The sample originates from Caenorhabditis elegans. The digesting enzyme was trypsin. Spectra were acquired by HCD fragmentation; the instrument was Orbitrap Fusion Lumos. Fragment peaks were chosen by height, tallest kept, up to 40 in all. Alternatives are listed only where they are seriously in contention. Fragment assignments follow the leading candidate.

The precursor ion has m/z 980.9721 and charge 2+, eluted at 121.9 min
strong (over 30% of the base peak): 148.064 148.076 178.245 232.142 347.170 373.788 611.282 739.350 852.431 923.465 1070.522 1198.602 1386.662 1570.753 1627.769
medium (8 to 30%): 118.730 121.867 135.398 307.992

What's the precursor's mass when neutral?
1959.930 Da [(m/z − 1.00728) × 2].

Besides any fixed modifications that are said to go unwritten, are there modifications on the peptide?
Yes. On the peptide: deamidation on N16.

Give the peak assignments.
* 232.142 = y2 +GR
* 347.170 = y3 +N(deam)
* 611.282 = y5 +TY
* 739.350 = y6 +Q
* 852.431 = y7 +L
* 923.465 = y8 +A
* 1070.522 = y9 +F
* 1198.602 = y10 +Q
* 1386.662 = y12 +ST
* 1570.753 = y14 +PS
* 1627.769 = y15 +G

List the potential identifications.
FSVGPSSTQFALQTYN(deam)GR [99%]

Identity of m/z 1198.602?
The signal at m/z 1198.602 corresponds to y10, namely the last 10 residues (QFALQTYNGR), charge 1+.

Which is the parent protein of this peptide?
VWFA domain-containing protein (CELE_R193.2, Q9N5F6), residues 1526 to 1543.

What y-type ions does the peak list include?
y2, y3, y5, y6, y7, y8, y9, y10, y12, y14 and y15.

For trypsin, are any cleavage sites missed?
There are none.